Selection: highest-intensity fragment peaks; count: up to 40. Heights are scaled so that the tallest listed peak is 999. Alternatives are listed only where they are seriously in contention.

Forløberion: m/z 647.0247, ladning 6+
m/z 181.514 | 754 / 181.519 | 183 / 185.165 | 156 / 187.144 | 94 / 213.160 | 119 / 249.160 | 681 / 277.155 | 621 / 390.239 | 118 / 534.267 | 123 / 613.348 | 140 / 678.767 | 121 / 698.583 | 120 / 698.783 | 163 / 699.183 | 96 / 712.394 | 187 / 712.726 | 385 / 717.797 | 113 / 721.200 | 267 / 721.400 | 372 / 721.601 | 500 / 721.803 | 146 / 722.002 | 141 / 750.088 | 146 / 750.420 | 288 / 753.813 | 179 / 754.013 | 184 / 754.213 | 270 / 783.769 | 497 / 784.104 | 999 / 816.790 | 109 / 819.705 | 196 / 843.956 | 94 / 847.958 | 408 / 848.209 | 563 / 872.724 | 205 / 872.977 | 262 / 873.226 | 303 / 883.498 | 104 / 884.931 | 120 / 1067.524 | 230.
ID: IYIVDEDGKPVSIVTLTDVLREIIKPEAPQHNFK (0.60); else something else (0.40)
Measured neutral mass: 3876.105 Da
Labelled peaks:
1067.524 y(9)
534.267 y(9)(2+)
712.394 y(18)(3+)
750.088 y(19)(3+)
783.769 y(20)(3+)
816.790 y(21)(3+)
883.498 y(23)(3+)
277.155 b(2)
390.239 b(3)
249.160 a(2)
712.726 y(18)(3+) M+1
750.420 y(19)(3+) M+1
784.104 y(20)(3+) M+1

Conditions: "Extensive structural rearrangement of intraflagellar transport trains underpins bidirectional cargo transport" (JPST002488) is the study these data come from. The sample was taken from Chlamydomonas reinhardtii. Recorded for this sample: strain: CC-4422 (dhc1b-3, mt+); genotype: dhc1b-3 temperature-sensitive dynein-2 heavy chain mutant; material: cilia; treatment: 34 °C for 10 hours, in situ DSSO cross-linking; medium: Tris-acetate-phosphate (TAP); extract: DSSO cross-linked peptides, size exclusion chromatography fraction; fraction: SEC B2. The protease used was trypsin. The peptides were measured on Orbitrap Eclipse.